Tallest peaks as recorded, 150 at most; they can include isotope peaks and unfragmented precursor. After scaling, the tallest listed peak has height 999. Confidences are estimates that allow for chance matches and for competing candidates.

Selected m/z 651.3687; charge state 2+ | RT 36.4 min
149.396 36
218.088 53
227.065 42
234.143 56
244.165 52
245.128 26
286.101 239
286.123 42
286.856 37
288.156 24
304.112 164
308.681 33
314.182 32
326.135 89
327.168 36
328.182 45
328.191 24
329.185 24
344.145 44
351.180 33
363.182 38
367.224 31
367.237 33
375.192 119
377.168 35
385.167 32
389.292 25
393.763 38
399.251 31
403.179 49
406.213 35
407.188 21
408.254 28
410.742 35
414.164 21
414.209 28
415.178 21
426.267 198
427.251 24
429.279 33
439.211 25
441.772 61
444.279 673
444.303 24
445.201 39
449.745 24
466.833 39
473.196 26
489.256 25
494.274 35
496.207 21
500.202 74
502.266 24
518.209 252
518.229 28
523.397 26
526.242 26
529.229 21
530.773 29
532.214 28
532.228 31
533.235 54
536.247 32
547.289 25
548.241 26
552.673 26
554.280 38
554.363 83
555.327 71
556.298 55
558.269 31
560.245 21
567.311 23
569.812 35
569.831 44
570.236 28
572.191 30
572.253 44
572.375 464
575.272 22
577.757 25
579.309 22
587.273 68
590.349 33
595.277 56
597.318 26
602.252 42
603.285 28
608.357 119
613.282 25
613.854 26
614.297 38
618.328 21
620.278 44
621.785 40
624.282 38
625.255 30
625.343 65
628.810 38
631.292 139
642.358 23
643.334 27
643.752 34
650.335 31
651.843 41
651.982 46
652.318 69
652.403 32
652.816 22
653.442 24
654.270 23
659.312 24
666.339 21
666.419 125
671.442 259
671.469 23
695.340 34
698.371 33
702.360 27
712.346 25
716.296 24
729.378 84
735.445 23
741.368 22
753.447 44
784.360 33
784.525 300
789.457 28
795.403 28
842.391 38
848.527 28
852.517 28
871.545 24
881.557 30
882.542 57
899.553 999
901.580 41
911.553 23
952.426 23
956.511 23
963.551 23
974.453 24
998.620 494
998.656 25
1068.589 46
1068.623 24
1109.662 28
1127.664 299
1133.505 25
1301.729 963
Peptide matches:
1) SSEVDLVKPLSK, secure, 99%
PTMs: none
Formula: C57H100N14O20
Error: -0.8 ppm
Matched intensity: 60%
Cleavages seen: 8 of 11
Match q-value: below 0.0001
Residues the ladder does not order: P9-L10, S11-K12
Interpreted peaks: 234.143 y2, 286.101 b3-H2O, 304.112 b3, 326.135 internal EVD-H2O, 328.182 internal VDL, 344.145 internal EVD, 385.167 b4-H2O, 403.179 b4, 426.267 y4-H2O, 427.251 y4-NH3, 441.772 y8-NH3^2+, 444.279 y4, 500.202 b5-H2O, 518.209 b5, 554.363 y5-H2O, 555.327 y10-H2O^2+, 572.375 y5, 613.282 b6-H2O, 631.292 b6, 642.358 precursor-H2O^2+, 671.442 y6, 712.346 b7-H2O, 784.525 y7, 899.553 y8, 998.620 y9, 1068.589 b10, 1109.662 y10-H2O, 1127.664 y10, 1301.729 precursor

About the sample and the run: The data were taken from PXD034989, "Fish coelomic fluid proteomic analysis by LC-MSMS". The proteins had been digested by trypsin. These spectra were measured on timsTOF Pro.